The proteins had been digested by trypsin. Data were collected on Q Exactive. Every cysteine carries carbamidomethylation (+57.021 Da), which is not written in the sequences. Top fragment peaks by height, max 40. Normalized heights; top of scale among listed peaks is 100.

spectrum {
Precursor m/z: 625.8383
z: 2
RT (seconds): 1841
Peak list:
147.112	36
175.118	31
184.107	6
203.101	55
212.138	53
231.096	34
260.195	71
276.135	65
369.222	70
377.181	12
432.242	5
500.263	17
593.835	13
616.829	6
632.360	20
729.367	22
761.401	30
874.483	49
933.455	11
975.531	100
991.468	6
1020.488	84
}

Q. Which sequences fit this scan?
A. M(+15.99)KTIESLGDLK - 99%

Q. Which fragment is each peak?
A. y9 (975.53), y2 (260.20), b2 (276.14), b2-64 (212.14), y8 (874.48), y1 (147.11), y7 (761.40), y6 (632.36), p-64^2 (593.84), b3 (377.18), b9 (991.47), p-18^2 (616.83), y4 (432.24)
Apparently also in the isolation window: TESGFTQMPPR [z=2] - y1 (175.12), b2 (231.10), y3 (369.22), y4 (500.26), y6 (729.37), y8 (933.46), y9 (1020.49)